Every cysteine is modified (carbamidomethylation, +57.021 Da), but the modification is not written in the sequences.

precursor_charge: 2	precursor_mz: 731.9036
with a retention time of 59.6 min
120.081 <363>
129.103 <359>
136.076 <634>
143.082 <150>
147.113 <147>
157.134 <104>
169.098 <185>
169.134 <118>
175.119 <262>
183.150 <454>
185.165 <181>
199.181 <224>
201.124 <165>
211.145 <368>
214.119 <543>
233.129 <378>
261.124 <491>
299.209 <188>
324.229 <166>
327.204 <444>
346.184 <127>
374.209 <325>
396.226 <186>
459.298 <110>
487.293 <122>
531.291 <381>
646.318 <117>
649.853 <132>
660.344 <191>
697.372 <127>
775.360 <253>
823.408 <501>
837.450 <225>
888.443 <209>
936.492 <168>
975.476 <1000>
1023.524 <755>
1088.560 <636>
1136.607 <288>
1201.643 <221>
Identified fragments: 175.119 [y1] | 346.184 [y4] | 660.344 [y7] | 823.408 [y8] | 936.492 [y9] | 1023.524 [y10] | 1136.607 [y11] | 143.082 [b2] | 214.119 [b3] | 327.204 [b4] | 299.209 [a4] | 136.076 [immonium Y]
Peptide call: AAALISLYQSVGGGR (99%)
Modified residues: none | Molecular formula: C64H107N19O20 | Calculated mass: 1461.7940 Da | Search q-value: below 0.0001 | Precursor neutral mass: 1461.793 Da

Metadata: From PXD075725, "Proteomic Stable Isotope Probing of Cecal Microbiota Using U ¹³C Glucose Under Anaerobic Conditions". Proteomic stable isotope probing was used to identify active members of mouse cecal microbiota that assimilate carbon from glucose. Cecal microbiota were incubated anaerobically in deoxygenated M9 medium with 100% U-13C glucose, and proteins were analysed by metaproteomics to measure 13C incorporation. Conditions of this sample: organism: mouse cecal microbiota; treatment: 100% U-13C glucose labelling; medium: deoxygenated M9 medium with 0.3 g/L sodium thioglycolate; setting: anaerobic incubation. The digesting enzyme was trypsin. Instrument: Orbitrap Fusion Lumos (fragmentation by HCD).